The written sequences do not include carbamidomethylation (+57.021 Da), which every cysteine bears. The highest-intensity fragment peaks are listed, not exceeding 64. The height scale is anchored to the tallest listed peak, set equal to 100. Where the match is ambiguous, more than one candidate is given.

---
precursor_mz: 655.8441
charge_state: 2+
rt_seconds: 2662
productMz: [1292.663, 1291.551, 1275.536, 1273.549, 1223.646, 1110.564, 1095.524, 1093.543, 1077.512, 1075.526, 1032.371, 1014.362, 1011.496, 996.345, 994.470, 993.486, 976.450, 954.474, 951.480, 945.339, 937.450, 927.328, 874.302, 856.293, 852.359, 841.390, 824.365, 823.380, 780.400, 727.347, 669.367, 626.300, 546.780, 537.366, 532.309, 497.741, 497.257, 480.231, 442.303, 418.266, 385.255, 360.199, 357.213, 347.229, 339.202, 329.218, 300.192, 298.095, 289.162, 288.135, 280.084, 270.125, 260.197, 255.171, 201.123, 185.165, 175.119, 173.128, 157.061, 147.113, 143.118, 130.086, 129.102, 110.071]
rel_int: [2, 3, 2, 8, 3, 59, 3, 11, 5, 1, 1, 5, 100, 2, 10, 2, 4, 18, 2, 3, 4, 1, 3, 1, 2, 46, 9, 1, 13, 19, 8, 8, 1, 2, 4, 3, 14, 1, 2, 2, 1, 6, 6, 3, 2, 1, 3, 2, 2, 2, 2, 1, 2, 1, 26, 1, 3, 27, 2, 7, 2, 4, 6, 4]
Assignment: SLVGLNTEHANR - 0.99
PTMs: none | Precursor error: -0.2 ppm | Cleavages seen: 11 of 11 | Stretches of unproven order: none
Fragment ions: 1011.496 [y9]; 1110.564 [y10]; 841.390 [y7]; 173.128 [a2]; 201.123 [b2]; 727.347 [y6]; 954.474 [y8]; 497.257 [y4]; 1093.543 [y10-NH3]; 994.470 [y9-NH3]; 824.365 [y7-NH3]; 626.300 [y5]; 360.199 [y3]; 357.213 [b4]; 110.071 [Imm-H]; 937.450 [y8-NH3]; 175.119 [y1]; 497.741 [y9-NH3 2+]; 1223.646 [y11]; 300.192 [b3]; 289.162 [y2]; 339.202 [b4-H2O]; 951.480 [b9]; 993.486 [y9-H2O]; 546.780 [y10-H2O 2+]; 329.218 [a4]; 823.380 [y7-H2O]; 480.231 [y4-NH3]

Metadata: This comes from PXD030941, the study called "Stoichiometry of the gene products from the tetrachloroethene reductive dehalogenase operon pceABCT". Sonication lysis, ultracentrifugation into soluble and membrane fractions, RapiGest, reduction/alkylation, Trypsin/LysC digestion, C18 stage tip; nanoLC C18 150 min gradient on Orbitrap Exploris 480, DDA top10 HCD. Proteolysis: trypsin. Spectra were acquired on Orbitrap Exploris 480.